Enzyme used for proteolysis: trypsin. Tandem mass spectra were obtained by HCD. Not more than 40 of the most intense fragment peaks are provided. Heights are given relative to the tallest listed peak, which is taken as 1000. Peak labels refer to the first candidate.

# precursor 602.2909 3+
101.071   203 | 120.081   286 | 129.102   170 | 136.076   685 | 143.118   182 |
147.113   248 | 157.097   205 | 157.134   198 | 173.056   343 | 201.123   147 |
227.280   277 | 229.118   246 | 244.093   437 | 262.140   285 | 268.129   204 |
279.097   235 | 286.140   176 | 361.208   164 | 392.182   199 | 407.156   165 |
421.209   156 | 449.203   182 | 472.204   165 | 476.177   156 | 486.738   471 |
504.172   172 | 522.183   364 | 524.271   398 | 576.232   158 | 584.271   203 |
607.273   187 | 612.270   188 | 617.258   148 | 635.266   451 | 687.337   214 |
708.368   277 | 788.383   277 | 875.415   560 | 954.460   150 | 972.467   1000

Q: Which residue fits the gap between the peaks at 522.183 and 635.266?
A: Here the gap is 113.083, a match for leucine or isoleucine (L/I) with its residue mass of 113.084.

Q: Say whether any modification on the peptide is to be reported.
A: No modification to report.

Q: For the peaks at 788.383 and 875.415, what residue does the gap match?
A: The separation is 87.032, consistent with serine (S) at residue mass 87.032.

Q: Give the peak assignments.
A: 147.113 is y1; 262.140 is y2; 361.208 is y3; 524.271 is y4; 687.337 is y5; 788.383 is y6; 875.415 is y7; 972.467 is y8; 486.738 is y8^2+; 173.056 is b2; 244.093 is b3; 407.156 is b4; 522.183 is b5; 635.266 is b6; 129.102 is y1-H2O; 954.460 is y8-H2O; 504.172 is b5-H2O; 617.258 is b6-H2O; 607.273 is a6; 201.123 is internal-DL-CO; 229.118 is internal-DL; 268.129 is internal-PST-H2O; 279.097 is internal-YD; 286.140 is internal-PST; 392.182 is internal-YDL; 449.203 is internal-PSTY; 612.270 is internal-PSTYY; 136.076 is immonium Y

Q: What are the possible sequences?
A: DGAYDLVVPSTYYVDK
Certainty: 90%
Lower-ranked matches: none